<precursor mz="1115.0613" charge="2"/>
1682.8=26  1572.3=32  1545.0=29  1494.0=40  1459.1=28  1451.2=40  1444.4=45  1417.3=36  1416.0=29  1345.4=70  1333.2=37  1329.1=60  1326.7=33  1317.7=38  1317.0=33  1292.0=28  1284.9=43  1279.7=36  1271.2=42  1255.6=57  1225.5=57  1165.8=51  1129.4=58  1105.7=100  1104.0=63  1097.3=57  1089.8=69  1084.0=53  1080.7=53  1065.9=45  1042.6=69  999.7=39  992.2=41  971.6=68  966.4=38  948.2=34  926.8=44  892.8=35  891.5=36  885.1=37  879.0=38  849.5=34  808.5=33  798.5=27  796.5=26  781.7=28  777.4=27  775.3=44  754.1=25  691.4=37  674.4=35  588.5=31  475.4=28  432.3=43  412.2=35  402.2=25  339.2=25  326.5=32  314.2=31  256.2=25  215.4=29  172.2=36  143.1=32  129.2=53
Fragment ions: y3 +KER (432.3); y6 +MVD (777.4); y7 +N (891.5); y11 (1317.0); y12 +V (1416.0); b16 (1682.8); b8-H2O (796.5); a2 (129.2); precursor-H2O 2+ (1105.7)
Candidates:
1) GVLQDGEDVLVNVNMVDKER [probable]
Mods: none
Molecular formula: C93H157N27O34S
Calculated mass: 2228.1107 Da
Error: -1.2 ppm
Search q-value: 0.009
Protein: U4/U6.U5 tri-snRNP-associated protein 1 (Sart1, Q9Z315)
Protein positions: 280-299
Measured neutral mass: 2228.108 Da
Stretches of unproven order: G1-D8, L10-V13, M15-V16, K18-R20

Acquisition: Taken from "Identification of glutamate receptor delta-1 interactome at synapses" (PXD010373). Species sampled: Mus musculus. The study maps proteins that bind the glutamate receptor delta-1 (GluD1) at developing synapses, to explain how it organises inhibitory synapses. GluD1 was immunoprecipitated from synaptic membrane fractions of postnatal day 15 mouse brains in three independent replicates, each compared with a control pull-down using total rabbit IgG. Sample details: strain: Swiss; material: brain synaptic membrane fraction; time: postnatal day 15; extract: immunoprecipitation, on-bead tryptic digest. enzyme=trypsin. Run on Orbitrap Fusion Lumos, fragmented with HCD. MS2 resolution: low (0.5 m/z tolerance).